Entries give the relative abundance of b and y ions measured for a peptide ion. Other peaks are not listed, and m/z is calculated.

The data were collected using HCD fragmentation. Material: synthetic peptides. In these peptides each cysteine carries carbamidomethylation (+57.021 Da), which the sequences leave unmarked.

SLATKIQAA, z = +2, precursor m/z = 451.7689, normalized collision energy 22
161.092 7 y2
201.123 46 b2
272.160 8 b3
289.151 1 y3
351.711 5 y7++
371.727 2 b7++
373.208 2 b4
402.235 1 y4
407.245 5 b8++
408.253 2 y8++
501.303 1 b5
530.330 4 y5
614.387 3 b6
631.377 20 y6
702.414 100 y7
742.446 7 b7
813.483 2 b8
815.499 1 y8

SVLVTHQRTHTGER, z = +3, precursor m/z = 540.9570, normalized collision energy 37
175.119 22 y1
187.108 34 b2
300.192 17 b3
361.183 2 y3
428.723 2 y7++
462.231 7 y4
492.752 11 y8++
561.282 25 y9++
599.290 3 y5
611.805 75 y10++
661.340 65 y11++
700.337 8 y6
717.882 100 y12++

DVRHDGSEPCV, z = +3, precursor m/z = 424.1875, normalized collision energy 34
118.086 49 y1
215.103 2 b2
254.635 2 b4++
278.117 10 y2
312.148 7 b5++
340.659 23 b6++
371.204 8 b3
375.170 38 y3
384.175 44 b7++
448.696 100 b8++
497.223 42 b9++
508.263 11 b4
577.238 1 b10++
623.290 12 b5
680.311 10 b6
767.343 9 b7
896.386 33 b8

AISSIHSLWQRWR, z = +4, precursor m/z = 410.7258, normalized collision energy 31
175.119 15 y1
185.128 10 b2
361.198 2 y2
390.209 39 y8+++
405.229 2 b8++
416.222 4 y5++
427.904 9 y9+++
456.914 6 y10+++
472.764 8 y6++
485.925 27 y11+++
516.280 71 y7++
584.810 100 y8++
609.336 2 b6
641.352 26 y9++
684.868 14 y10++
728.384 18 y11++
733.389 2 b12++
1031.553 1 y7

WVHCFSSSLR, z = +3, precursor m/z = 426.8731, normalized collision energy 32
175.119 70 y1
288.203 21 y2
375.235 52 y3
423.214 18 b3
462.267 100 y4
497.232 46 y8++
546.766 4 y9++
549.299 88 y5
696.367 36 y6
856.398 63 y7

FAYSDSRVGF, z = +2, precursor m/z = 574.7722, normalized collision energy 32
166.086 7 y1
219.113 37 b2
223.108 11 y2
322.176 1 y3
382.176 3 b3
384.188 1 y7++
465.719 4 y8++
469.208 1 b4
478.277 3 y4
492.233 1 b9++
565.309 56 y5
680.336 32 y6
767.368 82 y7
926.437 1 b8
930.432 100 y8
983.458 3 b9
1001.469 30 y9

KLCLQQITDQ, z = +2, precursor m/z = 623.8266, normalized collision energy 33
147.076 100 y1
242.186 5 b2
262.103 66 y2
322.183 8 b5++
363.151 22 y3
386.213 9 b6++
402.217 6 b3
442.755 1 b7++
476.235 4 y4
493.279 8 b8++
515.301 11 b4
550.792 1 b9++
604.294 2 y5
643.360 16 b5
732.352 1 y6
771.418 21 b6
884.502 15 b7
985.550 7 b8
1100.577 8 b9

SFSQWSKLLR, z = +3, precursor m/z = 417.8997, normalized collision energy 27
175.119 7 y1
235.108 10 b2
288.203 3 y2
308.711 1 y5++
401.287 9 y3
401.750 14 y6++
465.780 5 y7++
509.296 100 y8++
529.382 5 y4
582.830 13 y9++
616.414 23 y5
802.493 34 y6
930.552 1 y7

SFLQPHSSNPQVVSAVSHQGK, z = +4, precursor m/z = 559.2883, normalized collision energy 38
147.113 49 y1
235.108 61 b2
328.180 9 y6++
332.193 29 y3
348.192 9 b3
407.214 12 y8++
456.749 14 y9++
469.252 43 y4
499.738 8 b9++
556.284 74 y5
655.352 40 y6
710.362 7 b6
726.389 35 y7
813.421 100 y8
912.490 54 y9
998.469 18 b9
1011.558 25 y10

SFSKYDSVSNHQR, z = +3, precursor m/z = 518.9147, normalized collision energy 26
175.119 5 y1
220.622 9 y3++
235.108 23 b2
277.643 6 y4++
303.178 12 y2
321.159 17 y5++
322.140 4 b3
414.210 17 y7++
440.236 11 y3
471.723 4 y8++
501.232 5 b9++
553.255 32 y9++
554.279 16 y4
613.298 4 b5
617.302 18 y10++
641.311 44 y5
660.818 100 y11++
728.325 9 b6
734.352 6 y12++
740.380 4 y6
815.357 18 b7
827.412 3 y7
914.425 4 b8
942.439 7 y8
1115.500 4 b10